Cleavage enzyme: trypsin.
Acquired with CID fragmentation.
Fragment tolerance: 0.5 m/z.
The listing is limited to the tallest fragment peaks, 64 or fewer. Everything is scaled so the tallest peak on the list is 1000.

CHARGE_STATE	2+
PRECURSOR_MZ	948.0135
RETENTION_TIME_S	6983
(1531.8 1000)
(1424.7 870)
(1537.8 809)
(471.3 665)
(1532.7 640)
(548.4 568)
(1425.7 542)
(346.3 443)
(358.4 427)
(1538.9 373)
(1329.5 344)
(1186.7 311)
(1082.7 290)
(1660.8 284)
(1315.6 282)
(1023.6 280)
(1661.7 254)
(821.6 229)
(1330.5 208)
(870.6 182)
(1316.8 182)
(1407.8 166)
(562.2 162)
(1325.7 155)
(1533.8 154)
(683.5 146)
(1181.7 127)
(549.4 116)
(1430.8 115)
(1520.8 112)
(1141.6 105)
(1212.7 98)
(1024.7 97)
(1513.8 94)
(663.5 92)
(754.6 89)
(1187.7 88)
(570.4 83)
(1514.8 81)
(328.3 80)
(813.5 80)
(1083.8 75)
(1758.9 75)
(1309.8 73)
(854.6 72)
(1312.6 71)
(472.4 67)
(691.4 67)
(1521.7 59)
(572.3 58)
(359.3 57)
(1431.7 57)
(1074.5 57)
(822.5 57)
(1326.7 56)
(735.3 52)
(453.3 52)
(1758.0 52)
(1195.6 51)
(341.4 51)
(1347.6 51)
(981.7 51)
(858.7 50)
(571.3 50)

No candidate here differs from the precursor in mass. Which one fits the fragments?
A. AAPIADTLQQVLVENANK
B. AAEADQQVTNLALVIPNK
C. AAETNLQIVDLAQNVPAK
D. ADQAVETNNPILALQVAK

Best fit: B

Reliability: very strong, 99%
Ions assigned: y3-17 = 341.4; y3 = 358.4; y3 isotope = 359.3; y4-18 = 453.3; y4 = 471.3; y4 isotope = 472.4; y5 = 570.4; y6 = 683.5; y7 = 754.6; b8 = 813.5; y9 = 981.7; y10 = 1082.7; y10 isotope = 1083.8; b11 = 1141.6; y11 = 1181.7; b12-17 = 1195.6; b12 = 1212.7; y12 = 1309.8; b13 = 1325.7; b13 isotope = 1326.7; b14-17 = 1407.8; b14 = 1424.7; b14 isotope = 1425.7; b15-17 = 1520.8; b15-17 isotope = 1521.7; b15 = 1537.8; b15 isotope = 1538.9